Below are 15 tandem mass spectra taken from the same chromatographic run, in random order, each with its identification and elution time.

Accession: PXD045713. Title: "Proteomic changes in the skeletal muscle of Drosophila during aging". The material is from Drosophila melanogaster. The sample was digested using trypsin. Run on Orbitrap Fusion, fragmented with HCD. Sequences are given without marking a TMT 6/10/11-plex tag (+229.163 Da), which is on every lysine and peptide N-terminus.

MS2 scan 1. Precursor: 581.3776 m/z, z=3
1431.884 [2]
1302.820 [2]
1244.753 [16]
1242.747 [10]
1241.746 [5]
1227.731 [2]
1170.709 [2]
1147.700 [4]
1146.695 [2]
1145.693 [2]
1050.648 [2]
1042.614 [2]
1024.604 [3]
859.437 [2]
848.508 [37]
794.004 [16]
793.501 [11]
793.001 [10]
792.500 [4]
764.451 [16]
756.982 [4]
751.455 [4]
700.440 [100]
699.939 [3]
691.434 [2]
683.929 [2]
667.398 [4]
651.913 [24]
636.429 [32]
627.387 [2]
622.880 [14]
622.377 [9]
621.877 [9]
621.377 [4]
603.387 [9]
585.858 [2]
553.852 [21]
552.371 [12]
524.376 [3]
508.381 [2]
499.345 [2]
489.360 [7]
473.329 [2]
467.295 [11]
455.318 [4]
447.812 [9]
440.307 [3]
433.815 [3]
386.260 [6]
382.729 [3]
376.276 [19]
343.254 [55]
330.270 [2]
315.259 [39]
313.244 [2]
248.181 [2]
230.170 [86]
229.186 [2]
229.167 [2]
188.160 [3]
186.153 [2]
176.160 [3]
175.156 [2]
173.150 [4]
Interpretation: LPPKPDFLK 99%
Explained peaks: y1 +K (376.276), y2 +L (489.360), y3 +F (636.429), y4 +D (751.455), y5 +P (848.508), y6²⁺ +K (603.387), y7 +P (1302.820), y7²⁺ (651.913), y8²⁺ +P (700.440), y8³⁺ (467.295), b1 +L (343.254), b2 +P (440.307), b4²⁺ +PK (447.812), b6²⁺ +PD (553.852), b7²⁺ +F (627.387), b8²⁺ +L (683.929), y8-H2O²⁺ (691.434), a1 (315.259), int PK (455.318), int PPK (552.371), int PKPD (667.398), int PPKPD (764.451), cleaved tag (230.170)
Recorded at 83.4 min

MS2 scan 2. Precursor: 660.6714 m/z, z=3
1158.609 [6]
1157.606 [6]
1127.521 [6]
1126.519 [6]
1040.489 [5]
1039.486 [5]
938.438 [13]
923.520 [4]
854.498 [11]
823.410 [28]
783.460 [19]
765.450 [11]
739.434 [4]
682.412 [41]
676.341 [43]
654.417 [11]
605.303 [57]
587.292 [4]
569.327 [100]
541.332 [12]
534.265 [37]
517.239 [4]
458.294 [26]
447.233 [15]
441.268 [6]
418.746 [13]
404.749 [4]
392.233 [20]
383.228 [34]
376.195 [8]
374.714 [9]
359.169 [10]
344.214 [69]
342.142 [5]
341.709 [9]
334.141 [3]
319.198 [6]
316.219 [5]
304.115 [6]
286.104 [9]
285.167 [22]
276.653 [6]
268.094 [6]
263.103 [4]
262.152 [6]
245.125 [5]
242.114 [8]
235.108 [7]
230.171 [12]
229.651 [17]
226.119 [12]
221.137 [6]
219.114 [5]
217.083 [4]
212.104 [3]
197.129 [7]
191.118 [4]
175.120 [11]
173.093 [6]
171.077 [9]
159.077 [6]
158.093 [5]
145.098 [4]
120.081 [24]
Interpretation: NPQITASTDFAASANSR 99%
Explained peaks: y1 +R (175.120), y2 +S (262.152), y3 +N (376.195), y4 +A (447.233), y5 +S (534.265), y6 +A (605.303), y7 +A (676.341), y8 +F (823.410), y9 +D (938.438), y10 +T (1039.486), y11 +S (1126.519), b1 +N (344.214), b2 +P (441.268), b3 +Q (569.327), b4 +I (682.412), b5 +T (783.460), b6 +A (854.498), b9 +STD (1157.606), y1-NH3 (158.093), y2-NH3 (245.125), y3-NH3 (359.169), y5-NH3 (517.239), y6-H2O (587.292), b5-H2O (765.450), b7-H2O (923.520), a1 (316.219), a3 (541.332), a4 (654.417), int TA-CO (145.098), int AS (159.077), int TA (173.093), int FA-CO (191.118), int TD (217.083), int FA (219.114), int PQ (226.119), int DF-CO (235.108), int DF (263.103), int STD-H2O (286.104), int STD (304.115), int DFA (334.141), imm. F (120.081), cleaved tag (230.171), y10 isotope (1040.489), y11 isotope (1127.521), b9 isotope (1158.609)
Recorded at 45.7 min

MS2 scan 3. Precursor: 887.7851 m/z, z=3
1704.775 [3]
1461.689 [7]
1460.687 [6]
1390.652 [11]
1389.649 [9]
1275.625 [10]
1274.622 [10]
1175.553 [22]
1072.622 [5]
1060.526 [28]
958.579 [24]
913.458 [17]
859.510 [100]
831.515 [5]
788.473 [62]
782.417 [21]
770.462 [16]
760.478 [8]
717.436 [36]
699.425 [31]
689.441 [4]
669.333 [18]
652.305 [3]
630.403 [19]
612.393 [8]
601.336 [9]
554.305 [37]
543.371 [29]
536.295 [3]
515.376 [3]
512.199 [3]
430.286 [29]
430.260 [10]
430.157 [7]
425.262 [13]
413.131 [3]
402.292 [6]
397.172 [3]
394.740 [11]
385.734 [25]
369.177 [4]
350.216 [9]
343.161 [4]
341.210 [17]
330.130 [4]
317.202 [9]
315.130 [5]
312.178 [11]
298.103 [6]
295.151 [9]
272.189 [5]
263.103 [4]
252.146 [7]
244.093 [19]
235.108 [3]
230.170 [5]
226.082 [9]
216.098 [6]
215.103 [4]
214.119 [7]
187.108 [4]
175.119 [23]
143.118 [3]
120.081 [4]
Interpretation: SIISSAAVNEADVDFMLDEIHR 99%
Explained peaks: y1 +R (175.119), y2 +H (312.178), y3 +I (425.262), y4 +E (554.305), y5 +D (669.333), y6 +L (782.417), y7 +M (913.458), y8 +F (1060.526), y9 +D (1175.553), y10 +V (1274.622), y11 +D (1389.649), y12 +A (1460.687), b1 +S (317.202), b2 +I (430.286), b3 +I (543.371), b4 +S (630.403), b5 +S (717.436), b6 +A (788.473), b7 +A (859.510), b8 +V (958.579), b9 +N (1072.622), y2-NH3 (295.151), y4-H2O (536.295), y5-NH3 (652.305), b4-H2O (612.393), b5-H2O (699.425), b6-H2O (770.462), a2 (402.292), a3 (515.376), a5 (689.441), a6 (760.478), a7 (831.515), int DV-CO (187.108), int VN (214.119), int DV (215.103), int NE-CO (216.098), int NE-H2O (226.082), int DF-CO (235.108), int NE (244.093), int DF (263.103), int NEA (315.130), int DVD (330.130), int VNE (343.161), int NEAD (430.157), imm. F (120.081), cleaved tag (230.170), y10 isotope (1275.625), y11 isotope (1390.652), y12 isotope (1461.689)
Recorded at 116.2 min

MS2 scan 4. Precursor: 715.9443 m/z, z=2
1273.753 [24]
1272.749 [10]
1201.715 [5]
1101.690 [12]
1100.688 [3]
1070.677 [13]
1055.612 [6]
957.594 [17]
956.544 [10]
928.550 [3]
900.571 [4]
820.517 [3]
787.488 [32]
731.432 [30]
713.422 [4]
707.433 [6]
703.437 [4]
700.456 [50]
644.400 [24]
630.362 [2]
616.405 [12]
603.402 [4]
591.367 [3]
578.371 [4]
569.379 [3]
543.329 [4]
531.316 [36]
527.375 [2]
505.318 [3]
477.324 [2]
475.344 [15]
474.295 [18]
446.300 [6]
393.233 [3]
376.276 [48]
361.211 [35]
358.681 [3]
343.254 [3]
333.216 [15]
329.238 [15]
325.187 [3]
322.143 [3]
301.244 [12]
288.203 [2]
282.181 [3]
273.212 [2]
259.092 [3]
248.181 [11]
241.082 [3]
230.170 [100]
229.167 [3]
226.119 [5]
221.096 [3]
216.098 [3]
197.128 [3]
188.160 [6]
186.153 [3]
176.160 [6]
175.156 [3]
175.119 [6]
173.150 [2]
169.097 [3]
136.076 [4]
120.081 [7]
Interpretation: MLGISPQVK 99%
Explained peaks: y1 +K (376.276), y2 +V (475.344), y3 +Q (603.402), y4 +P (700.456), y5 +S (787.488), y6 +I (900.571), y7 +G (957.594), y8 +L (1070.677), b1 +M (361.211), b2 +L (474.295), b3 +G (531.316), b4 +I (644.400), b5 +S (731.432), b7 +PQ (956.544), b8 +V (1055.612), b5-H2O (713.422), a1 (333.216), a2 (446.300), a4 (616.405), a5 (703.437), a7 (928.550), parent-NH3²⁺ (707.433), int PQ (226.119), int PQV (325.187), cleaved tag (230.170)
Recorded at 74.3 min

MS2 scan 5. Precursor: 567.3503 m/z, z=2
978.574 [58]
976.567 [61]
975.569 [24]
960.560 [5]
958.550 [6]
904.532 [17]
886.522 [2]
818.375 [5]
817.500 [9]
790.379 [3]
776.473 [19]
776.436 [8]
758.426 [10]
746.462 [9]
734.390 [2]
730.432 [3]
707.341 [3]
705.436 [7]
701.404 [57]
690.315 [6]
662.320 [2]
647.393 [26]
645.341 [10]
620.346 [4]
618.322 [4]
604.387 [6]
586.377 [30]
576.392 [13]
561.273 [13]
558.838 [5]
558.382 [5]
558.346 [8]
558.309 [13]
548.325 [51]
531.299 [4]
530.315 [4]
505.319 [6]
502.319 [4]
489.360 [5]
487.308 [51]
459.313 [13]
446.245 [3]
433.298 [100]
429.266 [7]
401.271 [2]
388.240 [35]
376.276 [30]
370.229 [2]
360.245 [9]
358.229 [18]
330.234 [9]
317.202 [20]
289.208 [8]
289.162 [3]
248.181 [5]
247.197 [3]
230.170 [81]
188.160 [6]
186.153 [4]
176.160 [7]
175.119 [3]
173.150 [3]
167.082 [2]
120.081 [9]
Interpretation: GAATVEK 98%
Explained peaks: y1 +K (376.276), y2 +E (505.319), y3 +V (604.387), y4 +T (705.436), y5 +A (776.473), b2 +GA (358.229), b3 +A (429.266), b4 +T (530.315), b6 +VE (758.426), y2-H2O (487.308), y3-H2O (586.377), a2 (330.234), a3 (401.271), a4 (502.319), a6 (730.432), parent-H2O²⁺ (558.346), parent-NH3²⁺ (558.838), cleaved tag (230.170)
Recorded at 31.8 min

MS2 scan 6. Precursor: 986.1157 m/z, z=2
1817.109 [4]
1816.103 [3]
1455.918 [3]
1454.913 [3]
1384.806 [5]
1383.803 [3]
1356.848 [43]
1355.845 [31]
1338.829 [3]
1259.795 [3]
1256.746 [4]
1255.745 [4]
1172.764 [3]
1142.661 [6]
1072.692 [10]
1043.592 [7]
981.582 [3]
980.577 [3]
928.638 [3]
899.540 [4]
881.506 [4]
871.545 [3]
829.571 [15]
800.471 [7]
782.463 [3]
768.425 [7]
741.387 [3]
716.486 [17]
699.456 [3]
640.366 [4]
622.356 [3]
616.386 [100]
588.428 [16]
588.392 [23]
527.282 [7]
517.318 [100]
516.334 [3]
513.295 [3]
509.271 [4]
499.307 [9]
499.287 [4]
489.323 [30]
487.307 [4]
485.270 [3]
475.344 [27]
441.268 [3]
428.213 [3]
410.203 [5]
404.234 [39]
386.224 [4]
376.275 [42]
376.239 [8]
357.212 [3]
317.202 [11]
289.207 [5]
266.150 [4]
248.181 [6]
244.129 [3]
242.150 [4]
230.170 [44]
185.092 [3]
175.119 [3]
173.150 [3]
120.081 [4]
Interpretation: SSLVPSVSGVLQIVK 99%
Explained peaks: y1 +K (376.275), y2 +V (475.344), y3 +I (588.428), y4 +Q (716.486), y5 +L (829.571), y6 +V (928.638), y8 +SG (1072.692), y11 +PSV (1355.845), y12 +V (1454.913), b1 +S (317.202), b2 +S (404.234), b3 +L (517.318), b4 +V (616.386), b6 +PS (800.471), b7 +V (899.540), b9 +SG (1043.592), b10 +V (1142.661), b11 +L (1255.745), b12 +Q (1383.803), y4-NH3 (699.456), y11-NH3 (1338.829), b2-H2O (386.224), b3-H2O (499.307), b6-H2O (782.463), a1 (289.207), a2 (376.239), a3 (489.323), a4 (588.392), a7 (871.545), int PS (185.092), int LQ (242.150), int VSG (244.129), int SGVL (357.212), int PSVSG (428.213), int PSVSGV (527.282), cleaved tag (230.170), b11 isotope (1256.746), y11 isotope (1356.848), b12 isotope (1384.806), y12 isotope (1455.918)
Recorded at 127.8 min

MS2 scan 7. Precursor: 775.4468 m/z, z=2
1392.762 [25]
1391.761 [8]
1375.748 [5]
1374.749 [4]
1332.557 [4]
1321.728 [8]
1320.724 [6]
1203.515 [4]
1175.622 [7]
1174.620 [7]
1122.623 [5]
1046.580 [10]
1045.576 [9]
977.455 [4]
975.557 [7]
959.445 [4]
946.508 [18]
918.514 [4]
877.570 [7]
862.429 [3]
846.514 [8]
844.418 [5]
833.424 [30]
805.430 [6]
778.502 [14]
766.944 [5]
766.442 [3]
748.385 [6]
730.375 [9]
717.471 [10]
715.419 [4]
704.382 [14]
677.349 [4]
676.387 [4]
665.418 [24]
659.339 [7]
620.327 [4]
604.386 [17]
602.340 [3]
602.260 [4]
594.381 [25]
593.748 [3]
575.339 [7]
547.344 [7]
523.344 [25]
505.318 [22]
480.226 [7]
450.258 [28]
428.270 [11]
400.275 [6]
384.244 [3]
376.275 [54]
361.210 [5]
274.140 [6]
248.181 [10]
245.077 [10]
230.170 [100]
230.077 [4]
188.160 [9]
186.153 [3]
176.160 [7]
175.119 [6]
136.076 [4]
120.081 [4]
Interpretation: PTFEEIVEK 99%
Explained peaks: y1 +K (376.275), y2 +E (505.318), y3 +V (604.386), y4 +I (717.471), y5 +E (846.514), y6 +E (975.557), y7 +F (1122.623), b2 +PT (428.270), b3 +F (575.339), b4 +E (704.382), b5 +E (833.424), b6 +I (946.508), b7 +V (1045.576), b8 +E (1174.620), a2 (400.275), a3 (547.344), a4 (676.387), a5 (805.430), a6 (918.514), parent-H2O²⁺ (766.442), imm. F (120.081), cleaved tag (230.170), parent-H2O²⁺ isotope (766.944), b7 isotope (1046.580), b8 isotope (1175.622)
Probable second peptide in the scan: MATSGANDEDEVVIAAFK, 3+, precursor 776.07. Ions: y2 (523.344), y3 (594.381), b4 (620.327), y4 (665.418), b5 (677.349), b6 (748.385), y5 (778.502), b7 (862.429), y6 (877.570), b8 (977.455)
Recorded at 81.7 min

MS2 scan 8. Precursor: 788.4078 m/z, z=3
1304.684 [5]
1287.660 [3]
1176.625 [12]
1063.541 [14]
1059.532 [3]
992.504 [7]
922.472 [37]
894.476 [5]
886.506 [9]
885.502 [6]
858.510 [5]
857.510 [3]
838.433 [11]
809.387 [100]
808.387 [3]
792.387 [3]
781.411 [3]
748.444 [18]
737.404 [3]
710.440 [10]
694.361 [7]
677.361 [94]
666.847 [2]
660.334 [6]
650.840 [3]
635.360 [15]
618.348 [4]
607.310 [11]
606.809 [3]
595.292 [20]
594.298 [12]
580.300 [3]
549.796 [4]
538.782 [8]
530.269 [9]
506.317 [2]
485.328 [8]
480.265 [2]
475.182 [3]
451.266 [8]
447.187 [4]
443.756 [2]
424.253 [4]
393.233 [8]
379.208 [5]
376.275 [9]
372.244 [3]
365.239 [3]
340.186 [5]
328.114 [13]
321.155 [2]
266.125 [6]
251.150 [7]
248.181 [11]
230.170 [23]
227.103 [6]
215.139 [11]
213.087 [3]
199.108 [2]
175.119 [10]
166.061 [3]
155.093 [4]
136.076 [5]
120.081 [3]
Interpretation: YSDVDIHQLASLDPELYR 99%
Explained peaks: y1 +R (175.119), y3 +LY (451.266), y5 +PE (677.361), y6 +D (792.387), y8 +SL (992.504), y9 +A (1063.541), y10 +L (1176.625), y11 +Q (1304.684), b1 +Y (393.233), b2 +S (480.265), b3 +D (595.292), b4 +V (694.361), b5 +D (809.387), b6 +I (922.472), b7 +H (1059.532), b7²⁺ (530.269), b8²⁺ +Q (594.298), b9²⁺ +L (650.840), y2-NH3 (321.155), y5-NH3 (660.334), y11-NH3 (1287.660), a1 (365.239), a6 (894.476), int PE-CO (199.108), int DP (213.087), int PE (227.103), int IH (251.150), int HQ (266.125), int PEL (340.186), int IHQ (379.208), imm. Y (136.076), cleaved tag (230.170)
Recorded at 96.5 min

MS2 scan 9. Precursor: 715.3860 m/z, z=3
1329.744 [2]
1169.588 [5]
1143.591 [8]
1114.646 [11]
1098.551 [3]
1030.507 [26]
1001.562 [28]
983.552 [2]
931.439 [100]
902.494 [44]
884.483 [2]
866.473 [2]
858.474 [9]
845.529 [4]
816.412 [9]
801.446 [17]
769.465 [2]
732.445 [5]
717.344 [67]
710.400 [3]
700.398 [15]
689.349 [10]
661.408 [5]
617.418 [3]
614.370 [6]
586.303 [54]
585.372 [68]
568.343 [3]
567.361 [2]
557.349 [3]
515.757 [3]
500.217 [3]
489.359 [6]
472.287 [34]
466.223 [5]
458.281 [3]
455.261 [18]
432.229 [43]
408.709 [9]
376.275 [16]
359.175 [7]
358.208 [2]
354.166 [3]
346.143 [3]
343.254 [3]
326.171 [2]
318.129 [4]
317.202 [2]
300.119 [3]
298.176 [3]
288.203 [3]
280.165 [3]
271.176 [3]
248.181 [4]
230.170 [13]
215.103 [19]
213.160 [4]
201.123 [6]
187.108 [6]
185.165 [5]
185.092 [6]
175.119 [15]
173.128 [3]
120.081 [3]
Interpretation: SDPGMVDVLVTTDLPSIR 99%
Explained peaks: y1 +R (175.119), y2 +I (288.203), y4 +PS (472.287), y5 +L (585.372), y6 +D (700.398), y7 +T (801.446), y8 +T (902.494), y9 +V (1001.562), y10 +L (1114.646), b1 +S (317.202), b2 +D (432.229), b4 +PG (586.303), b5 +M (717.344), b6 +V (816.412), b7 +D (931.439), b8 +V (1030.507), b9 +L (1143.591), y2-NH3 (271.176), y3-NH3 (358.208), y4-NH3 (455.261), y5-H2O (567.361), y5-NH3 (568.343), y8-H2O (884.483), y9-H2O (983.552), a5 (689.349), int VT-CO (173.128), int PS (185.092), int VL-CO (185.165), int VD-CO (187.108), int VT (201.123), int VL (213.160), int VD (215.103), int LPS-H2O (280.165), int LPS (298.176), int TTD-H2O (300.119), int TTD (318.129), int DLP (326.171), int MVD (346.143), int PGMVD (500.217), cleaved tag (230.170)
Recorded at 114.8 min

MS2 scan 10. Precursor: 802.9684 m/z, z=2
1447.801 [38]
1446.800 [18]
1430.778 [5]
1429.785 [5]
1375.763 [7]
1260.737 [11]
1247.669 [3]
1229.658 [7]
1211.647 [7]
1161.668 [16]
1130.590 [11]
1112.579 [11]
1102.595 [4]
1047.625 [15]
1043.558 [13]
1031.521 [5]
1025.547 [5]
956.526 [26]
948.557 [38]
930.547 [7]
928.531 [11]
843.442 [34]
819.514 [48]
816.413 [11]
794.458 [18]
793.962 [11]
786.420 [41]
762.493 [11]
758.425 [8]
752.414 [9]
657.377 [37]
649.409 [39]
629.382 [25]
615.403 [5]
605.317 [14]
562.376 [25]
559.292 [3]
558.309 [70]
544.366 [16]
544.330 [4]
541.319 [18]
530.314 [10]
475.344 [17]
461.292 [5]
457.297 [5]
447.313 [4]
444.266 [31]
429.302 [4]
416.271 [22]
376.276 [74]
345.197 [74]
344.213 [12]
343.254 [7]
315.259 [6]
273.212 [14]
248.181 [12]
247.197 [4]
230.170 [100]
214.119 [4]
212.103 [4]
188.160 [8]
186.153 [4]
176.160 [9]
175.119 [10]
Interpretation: DVNVEGLSSVK 99%
Explained peaks: y1 +K (376.276), y2 +V (475.344), y3 +S (562.376), y4 +S (649.409), y5 +L (762.493), y6 +G (819.514), y7 +E (948.557), y8 +V (1047.625), y9 +N (1161.668), y10 +V (1260.737), b1 +D (345.197), b2 +V (444.266), b3 +N (558.309), b4 +V (657.377), b5 +E (786.420), b6 +G (843.442), b7 +L (956.526), b8 +S (1043.558), b9 +S (1130.590), b10 +V (1229.658), y3-H2O (544.366), y7-H2O (930.547), b8-H2O (1025.547), b9-H2O (1112.579), b10-H2O (1211.647), a2 (416.271), a3 (530.314), a4 (629.382), a5 (758.425), a7 (928.531), a9 (1102.595), parent-H2O²⁺ (793.962), parent-NH3²⁺ (794.458), int VN (214.119), cleaved tag (230.170)
Recorded at 63.5 min

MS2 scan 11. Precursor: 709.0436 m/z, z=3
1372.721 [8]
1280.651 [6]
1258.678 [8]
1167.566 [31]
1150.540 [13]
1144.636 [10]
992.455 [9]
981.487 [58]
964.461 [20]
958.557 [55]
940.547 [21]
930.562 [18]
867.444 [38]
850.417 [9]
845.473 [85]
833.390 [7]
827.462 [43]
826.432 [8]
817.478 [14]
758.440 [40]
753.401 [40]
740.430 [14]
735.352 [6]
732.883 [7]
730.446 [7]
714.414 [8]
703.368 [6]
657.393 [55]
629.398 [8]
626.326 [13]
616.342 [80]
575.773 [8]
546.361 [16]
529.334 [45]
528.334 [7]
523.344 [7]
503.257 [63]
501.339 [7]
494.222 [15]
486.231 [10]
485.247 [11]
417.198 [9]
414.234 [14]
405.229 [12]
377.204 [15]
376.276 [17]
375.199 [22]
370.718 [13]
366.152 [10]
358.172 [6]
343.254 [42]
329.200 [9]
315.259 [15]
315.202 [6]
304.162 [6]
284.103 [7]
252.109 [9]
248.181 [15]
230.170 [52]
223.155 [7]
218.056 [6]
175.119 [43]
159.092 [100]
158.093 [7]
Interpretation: LWQTSLWNNHIQAER 99%
Explained peaks: y1 +R (175.119), y2 +E (304.162), y3 +A (375.199), y4 +Q (503.257), y5 +I (616.342), y6 +H (753.401), y6²⁺ (377.204), y7 +N (867.444), y8 +N (981.487), y9 +W (1167.566), y10 +L (1280.651), b1 +L (343.254), b2 +W (529.334), b3 +Q (657.393), b4 +T (758.440), b5 +S (845.473), b6 +L (958.557), b7 +W (1144.636), b8 +N (1258.678), b9 +N (1372.721), y1-NH3 (158.093), y3-NH3 (358.172), y4-H2O (485.247), y4-NH3 (486.231), y7-NH3 (850.417), y8-NH3 (964.461), y9-NH3 (1150.540), y9-NH3²⁺ (575.773), b4-H2O (740.430), b5-H2O (827.462), b6-H2O (940.547), a1 (315.259), a2 (501.339), a3 (629.398), a4 (730.446), a5 (817.478), a6 (930.562), parent-NH3³⁺ (703.368), int NH (252.109), int NNH (366.152), imm. W (159.092), cleaved tag (230.170)
Recorded at 80.9 min

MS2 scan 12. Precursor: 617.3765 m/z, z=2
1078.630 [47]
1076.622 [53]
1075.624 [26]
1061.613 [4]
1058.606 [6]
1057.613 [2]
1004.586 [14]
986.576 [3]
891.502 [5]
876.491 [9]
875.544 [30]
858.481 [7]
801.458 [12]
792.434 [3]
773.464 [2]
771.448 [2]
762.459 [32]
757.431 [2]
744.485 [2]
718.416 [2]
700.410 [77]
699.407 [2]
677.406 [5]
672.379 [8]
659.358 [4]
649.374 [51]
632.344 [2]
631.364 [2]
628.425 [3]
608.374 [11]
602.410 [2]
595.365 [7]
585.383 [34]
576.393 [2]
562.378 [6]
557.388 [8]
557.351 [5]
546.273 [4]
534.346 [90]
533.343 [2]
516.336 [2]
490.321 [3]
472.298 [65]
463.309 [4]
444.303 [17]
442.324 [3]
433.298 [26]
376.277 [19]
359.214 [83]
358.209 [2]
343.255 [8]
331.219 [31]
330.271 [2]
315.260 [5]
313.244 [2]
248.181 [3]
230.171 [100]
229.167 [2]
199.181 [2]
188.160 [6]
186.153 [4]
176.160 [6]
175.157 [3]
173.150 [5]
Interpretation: ELIDTGK 99%
Explained peaks: y1 +K (376.277), y2 +G (433.298), y3 +T (534.346), y4 +D (649.374), y5 +I (762.459), y6 +L (875.544), b1 +E (359.214), b2 +L (472.298), b3 +I (585.383), b4 +D (700.410), b5 +T (801.458), b6 +G (858.481), y3-H2O (516.336), y4-H2O (631.364), y4-NH3 (632.344), a1 (331.219), a2 (444.303), a3 (557.388), a5 (773.464), parent-H2O²⁺ (608.374), cleaved tag (230.171)
Recorded at 46.1 min

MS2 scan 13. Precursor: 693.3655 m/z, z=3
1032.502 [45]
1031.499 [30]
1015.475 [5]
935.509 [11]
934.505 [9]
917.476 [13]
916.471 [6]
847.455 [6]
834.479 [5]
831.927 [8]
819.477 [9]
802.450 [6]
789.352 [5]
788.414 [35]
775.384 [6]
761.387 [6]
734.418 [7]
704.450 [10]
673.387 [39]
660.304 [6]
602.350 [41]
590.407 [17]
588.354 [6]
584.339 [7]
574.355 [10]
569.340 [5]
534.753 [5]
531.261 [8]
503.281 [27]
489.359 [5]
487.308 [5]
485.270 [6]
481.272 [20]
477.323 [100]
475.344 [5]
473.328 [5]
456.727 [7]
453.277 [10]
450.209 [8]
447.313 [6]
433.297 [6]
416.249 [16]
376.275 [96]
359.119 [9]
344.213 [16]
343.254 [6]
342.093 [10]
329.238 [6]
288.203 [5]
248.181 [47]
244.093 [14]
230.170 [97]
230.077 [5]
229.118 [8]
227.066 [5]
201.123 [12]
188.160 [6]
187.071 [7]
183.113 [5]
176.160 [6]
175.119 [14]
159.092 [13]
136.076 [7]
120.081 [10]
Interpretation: WSVADQDLDDNLTK 99%
Explained peaks: y1 +K (376.275), y2 +T (477.323), y3 +L (590.407), y4 +N (704.450), y5 +D (819.477), y6 +D (934.505), y13²⁺ (831.927), b1 +W (416.249), b2 +S (503.281), b3 +V (602.350), b4 +A (673.387), b5 +D (788.414), b6 +Q (916.471), b7 +D (1031.499), y4-NH3²⁺ (344.213), y5-NH3 (802.450), y6-NH3 (917.476), b2-H2O (485.270), b3-H2O (584.339), a3 (574.355), int AD (187.071), int DL-CO (201.123), int DL (229.118), int DN (230.077), int DQ (244.093), int DQD (359.119), imm. W (159.092), cleaved tag (230.170)
Recorded at 79.6 min

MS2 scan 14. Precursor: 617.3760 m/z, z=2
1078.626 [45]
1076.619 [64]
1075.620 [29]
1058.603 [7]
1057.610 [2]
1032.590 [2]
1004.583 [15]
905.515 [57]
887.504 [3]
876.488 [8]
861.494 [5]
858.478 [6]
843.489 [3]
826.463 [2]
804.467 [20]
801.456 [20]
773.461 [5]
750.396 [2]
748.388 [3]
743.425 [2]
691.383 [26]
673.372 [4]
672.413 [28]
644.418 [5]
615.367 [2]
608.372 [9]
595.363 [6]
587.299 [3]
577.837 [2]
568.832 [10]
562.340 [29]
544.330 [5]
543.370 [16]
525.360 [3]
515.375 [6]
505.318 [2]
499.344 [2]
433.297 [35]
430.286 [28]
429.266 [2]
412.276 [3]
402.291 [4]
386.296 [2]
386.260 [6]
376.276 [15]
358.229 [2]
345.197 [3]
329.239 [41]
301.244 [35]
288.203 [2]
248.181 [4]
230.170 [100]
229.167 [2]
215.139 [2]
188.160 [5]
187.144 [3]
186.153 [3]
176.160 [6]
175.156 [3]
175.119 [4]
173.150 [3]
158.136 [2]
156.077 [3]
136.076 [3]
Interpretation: VTLEEGK 99%
Explained peaks: y1 +K (376.276), y2 +G (433.297), y3 +E (562.340), y4 +E (691.383), y5 +L (804.467), y6 +T (905.515), b1 +V (329.239), b2 +T (430.286), b3 +L (543.370), b4 +E (672.413), b5 +E (801.456), b6 +G (858.478), y3-H2O (544.330), y4-H2O (673.372), y6-H2O (887.504), b2-H2O (412.276), b3-H2O (525.360), a1 (301.244), a2 (402.291), a3 (515.375), a4 (644.418), a5 (773.461), parent-H2O²⁺ (608.372), int TL-CO (187.144), int TL (215.139), cleaved tag (230.170)
Recorded at 41.7 min

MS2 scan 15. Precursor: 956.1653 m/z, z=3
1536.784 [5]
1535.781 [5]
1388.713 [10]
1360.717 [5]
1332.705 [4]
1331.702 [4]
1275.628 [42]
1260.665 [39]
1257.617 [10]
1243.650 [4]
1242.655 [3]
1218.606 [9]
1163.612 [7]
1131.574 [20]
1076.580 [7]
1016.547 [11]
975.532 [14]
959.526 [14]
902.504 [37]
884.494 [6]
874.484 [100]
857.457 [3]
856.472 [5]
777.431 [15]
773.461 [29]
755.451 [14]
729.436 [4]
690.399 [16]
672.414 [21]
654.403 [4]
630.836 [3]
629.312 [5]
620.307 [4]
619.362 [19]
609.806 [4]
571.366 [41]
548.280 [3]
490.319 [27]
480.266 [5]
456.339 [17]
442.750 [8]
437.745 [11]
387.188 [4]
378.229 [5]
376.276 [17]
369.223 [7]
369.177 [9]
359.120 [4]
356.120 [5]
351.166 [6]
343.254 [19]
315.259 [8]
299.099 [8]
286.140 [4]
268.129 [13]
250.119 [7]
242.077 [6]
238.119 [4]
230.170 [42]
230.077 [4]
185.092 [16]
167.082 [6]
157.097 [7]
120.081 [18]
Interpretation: IIDTTEGGDSGIFAPSTTPSAENK 99%
Explained peaks: y1 +K (376.276), y2 +N (490.319), y3 +E (619.362), y4 +A (690.399), y5 +S (777.431), y6 +P (874.484), y6²⁺ (437.745), y7 +T (975.532), y8 +T (1076.580), y9 +S (1163.612), y10 +P (1260.665), y10²⁺ (630.836), y11 +A (1331.702), b1 +I (343.254), b2 +I (456.339), b3 +D (571.366), b4 +T (672.414), b5 +T (773.461), b6 +E (902.504), b7 +G (959.526), b8 +G (1016.547), b9 +D (1131.574), b10 +S (1218.606), b11 +G (1275.628), b12 +I (1388.713), b13 +F (1535.781), y6-H2O (856.472), y6-NH3 (857.457), y10-H2O (1242.655), b4-H2O (654.403), b5-H2O (755.451), b6-H2O (884.494), b11-H2O (1257.617), a1 (315.259), a12 (1360.717), int PS-CO (157.097), int PS-H2O (167.082), int PS (185.092), int GGD (230.077), int PST-H2O (268.129), int PST (286.140), int EGGD (359.120), int PSTT (387.188), imm. F (120.081), cleaved tag (230.170), y10-H2O isotope (1243.650), y11 isotope (1332.705), b13 isotope (1536.784)
Recorded at 83.9 min